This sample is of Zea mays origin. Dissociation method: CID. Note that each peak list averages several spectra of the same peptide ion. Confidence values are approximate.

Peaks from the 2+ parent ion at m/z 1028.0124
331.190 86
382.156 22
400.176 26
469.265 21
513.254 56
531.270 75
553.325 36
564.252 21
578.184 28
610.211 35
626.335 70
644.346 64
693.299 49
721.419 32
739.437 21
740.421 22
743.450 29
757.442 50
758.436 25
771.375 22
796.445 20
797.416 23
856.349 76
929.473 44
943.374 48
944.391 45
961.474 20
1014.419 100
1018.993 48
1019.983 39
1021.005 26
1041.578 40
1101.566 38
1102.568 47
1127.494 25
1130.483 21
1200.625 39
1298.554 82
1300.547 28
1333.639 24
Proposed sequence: TNTTILLGNIASYMNDGTR
Probability: 90%
Mods: none; Molecular formula: C86H143N25O31S; Monoisotopic mass: 2054.0103 Da; Cleavages seen: 8 of 18; Residues whose order the peaks leave open: T1-I5, G8-N9, M14-R19
Assignments:
mz,ion
693.299,y6
856.349,y7
943.374,y8
1014.419,y9
1127.494,y10
564.252,y10^2+
1298.554,y12
531.270,b5
644.346,b6
757.442,b7
1041.578,b10
400.176,b4-H2O
513.254,b5-H2O
626.335,b6-H2O
739.437,b7-H2O
740.421,b7-NH3
796.445,b8-H2O
797.416,b8-NH3
1018.993,precursor-H2O^2+
758.436,b7 M+1
944.391,y8 M+1